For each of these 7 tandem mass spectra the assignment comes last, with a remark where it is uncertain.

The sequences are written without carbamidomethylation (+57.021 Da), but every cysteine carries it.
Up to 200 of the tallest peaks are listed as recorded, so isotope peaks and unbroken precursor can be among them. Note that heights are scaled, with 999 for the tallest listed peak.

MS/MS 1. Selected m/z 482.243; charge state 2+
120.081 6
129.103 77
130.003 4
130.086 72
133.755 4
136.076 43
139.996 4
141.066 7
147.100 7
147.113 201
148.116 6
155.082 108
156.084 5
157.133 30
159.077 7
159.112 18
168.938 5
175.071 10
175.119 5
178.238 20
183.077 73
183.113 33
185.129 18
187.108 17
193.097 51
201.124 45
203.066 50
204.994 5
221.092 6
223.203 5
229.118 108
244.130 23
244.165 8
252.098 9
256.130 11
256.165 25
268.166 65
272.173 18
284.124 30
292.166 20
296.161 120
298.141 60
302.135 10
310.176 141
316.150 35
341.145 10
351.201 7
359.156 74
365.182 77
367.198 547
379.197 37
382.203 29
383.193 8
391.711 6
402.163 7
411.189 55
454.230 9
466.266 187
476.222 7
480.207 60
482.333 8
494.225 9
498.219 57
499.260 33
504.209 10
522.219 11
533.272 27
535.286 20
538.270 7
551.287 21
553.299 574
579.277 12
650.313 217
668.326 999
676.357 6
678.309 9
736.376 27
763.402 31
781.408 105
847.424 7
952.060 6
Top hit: no reliable match
Measured neutral mass: 962.471 Da

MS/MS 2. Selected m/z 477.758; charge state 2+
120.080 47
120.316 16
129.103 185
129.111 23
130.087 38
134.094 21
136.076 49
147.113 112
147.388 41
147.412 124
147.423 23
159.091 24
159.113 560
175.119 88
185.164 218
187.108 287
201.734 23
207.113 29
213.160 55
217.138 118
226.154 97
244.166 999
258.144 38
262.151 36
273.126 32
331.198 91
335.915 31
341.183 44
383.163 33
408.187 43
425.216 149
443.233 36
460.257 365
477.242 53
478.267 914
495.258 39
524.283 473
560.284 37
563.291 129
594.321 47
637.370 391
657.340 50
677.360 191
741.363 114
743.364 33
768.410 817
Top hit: SVMLVYSR, 0.98
Cleavages seen: 6 of 7; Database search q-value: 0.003; Measured neutral mass: 953.501 Da
Peak identities: 175.119 y(1)+; 262.151 y(2)+; 425.216 y(3)+; 524.283 y(4)+; 637.370 y(5)+; 768.410 y(6)+; 187.108 b(2)+; 408.187 y(3)-NH3+; 159.113 a(2)+; 185.164 internal-LV-CO; 213.160 internal-LV; 136.076 immonium Y

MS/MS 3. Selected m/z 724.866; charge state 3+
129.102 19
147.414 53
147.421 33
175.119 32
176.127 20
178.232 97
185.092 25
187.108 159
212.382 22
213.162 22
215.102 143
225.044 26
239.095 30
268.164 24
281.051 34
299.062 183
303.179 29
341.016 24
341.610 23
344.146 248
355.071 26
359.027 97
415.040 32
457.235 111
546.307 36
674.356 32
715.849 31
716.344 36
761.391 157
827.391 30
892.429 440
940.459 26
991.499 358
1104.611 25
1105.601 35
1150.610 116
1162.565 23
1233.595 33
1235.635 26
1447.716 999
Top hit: no confident match
Measured neutral mass: 2171.576 Da

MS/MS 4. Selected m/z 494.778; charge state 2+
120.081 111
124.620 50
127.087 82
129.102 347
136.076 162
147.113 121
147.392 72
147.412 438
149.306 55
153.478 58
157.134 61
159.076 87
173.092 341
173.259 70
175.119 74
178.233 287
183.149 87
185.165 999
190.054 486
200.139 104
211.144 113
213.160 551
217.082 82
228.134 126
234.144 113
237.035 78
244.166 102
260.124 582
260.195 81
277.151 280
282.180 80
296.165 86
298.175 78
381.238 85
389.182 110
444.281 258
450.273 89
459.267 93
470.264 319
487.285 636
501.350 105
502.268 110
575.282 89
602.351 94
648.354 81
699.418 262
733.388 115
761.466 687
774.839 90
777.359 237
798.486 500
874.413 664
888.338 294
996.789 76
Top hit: none found
Measured neutral mass: 987.541 Da

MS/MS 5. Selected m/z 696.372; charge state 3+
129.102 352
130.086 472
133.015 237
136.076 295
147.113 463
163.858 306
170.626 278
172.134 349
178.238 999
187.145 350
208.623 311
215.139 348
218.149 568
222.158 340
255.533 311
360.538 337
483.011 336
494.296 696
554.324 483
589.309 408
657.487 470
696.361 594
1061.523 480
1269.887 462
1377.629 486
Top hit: none found
Measured neutral mass: 2086.094 Da

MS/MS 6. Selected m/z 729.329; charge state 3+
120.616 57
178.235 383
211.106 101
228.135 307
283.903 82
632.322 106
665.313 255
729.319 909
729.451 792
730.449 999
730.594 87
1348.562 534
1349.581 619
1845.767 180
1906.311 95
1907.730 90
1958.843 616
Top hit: VQLDGSTHPCGTEQCGGGVAR, 0.60
Measured neutral mass: 2184.965 Da
Peak identities: 1348.562 y(13)+; 1845.767 y(18)+; 1958.843 y(19)+; 228.135 b(2)+; 211.106 b(2)-NH3+

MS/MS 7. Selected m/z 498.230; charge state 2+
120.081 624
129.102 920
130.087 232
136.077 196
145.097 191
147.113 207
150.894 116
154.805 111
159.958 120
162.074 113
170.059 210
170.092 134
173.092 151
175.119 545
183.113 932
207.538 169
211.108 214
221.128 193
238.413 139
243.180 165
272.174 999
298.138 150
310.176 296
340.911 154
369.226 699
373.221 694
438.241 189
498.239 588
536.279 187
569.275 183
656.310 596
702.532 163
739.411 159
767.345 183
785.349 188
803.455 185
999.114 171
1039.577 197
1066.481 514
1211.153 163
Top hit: [Gln->pyro-Glu]-QVESMQYK, 0.98
Cleavages seen: 5 of 7; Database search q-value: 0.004; Protein match: Titin homolog (LOC113500926, A0A7E5WB68); Residues: 142-149; Measured neutral mass: 994.445 Da
Peak identities: 147.113 y(1)+; 310.176 y(2)+; 569.275 y(4)+; 656.310 y(5)+; 785.349 y(6)+; 211.108 b(2)+; 129.102 y(1)-H2O+; 130.087 y(1)-NH3+; 767.345 y(6)-H2O+; 183.113 a(2)+; 136.077 immonium Y

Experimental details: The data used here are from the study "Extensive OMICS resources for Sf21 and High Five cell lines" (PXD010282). Species in the dataset: Spodoptera frugiperda and Trichoplusia ni. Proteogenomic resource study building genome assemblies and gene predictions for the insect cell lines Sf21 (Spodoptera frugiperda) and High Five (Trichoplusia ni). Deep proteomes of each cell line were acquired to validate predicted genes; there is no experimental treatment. For digestion, trypsin was used. Peaks come from MaxQuant's processed lists, in which most multiply charged fragments are given as 1+.